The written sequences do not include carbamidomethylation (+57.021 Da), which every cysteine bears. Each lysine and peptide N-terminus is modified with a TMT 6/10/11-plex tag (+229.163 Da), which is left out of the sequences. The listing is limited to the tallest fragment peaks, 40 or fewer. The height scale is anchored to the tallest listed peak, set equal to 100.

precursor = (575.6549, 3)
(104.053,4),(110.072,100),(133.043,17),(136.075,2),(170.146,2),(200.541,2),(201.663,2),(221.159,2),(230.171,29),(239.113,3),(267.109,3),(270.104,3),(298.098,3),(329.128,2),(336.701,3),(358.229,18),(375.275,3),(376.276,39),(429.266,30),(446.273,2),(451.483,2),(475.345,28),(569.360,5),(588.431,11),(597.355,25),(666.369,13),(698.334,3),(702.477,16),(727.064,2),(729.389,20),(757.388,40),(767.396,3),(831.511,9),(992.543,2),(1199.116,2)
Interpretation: QAPACHENLVK - 99%
Modifications: only the fixed ones; Theoretical neutral mass: 1723.9445 Da; Cleavages seen: 9 of 10; Protein: AP-2 complex subunit alpha-2 (AP2A2, O94973); Residues: 487-497; Taxon: Homo sapiens; Specificity: one end was not made by the enzyme; Stretches of unproven order: P3-A4
Interpreted peaks: 110.072: H immonium, 757.388: b5, 376.276: y1, 429.266: b2, 230.171: tag ion, 475.345: y2, 597.355: b4, 729.389: a5, 358.229: b1, 133.043: C(cam) immonium, 702.477: y4, 588.431: y3, 831.511: y5, 569.360: a4, 298.098: internal CH, 239.113: internal HE-CO, 270.104: internal CH-CO, 267.109: internal HE, 329.128: internal PAC

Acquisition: The sample material stems from Homo sapiens. Recorded for this sample: material: lysate mix of HEK293, K-562, HepG2 cells and placenta; method: kinobeads pull-down, TMT labelled. Digestion enzyme: trypsin.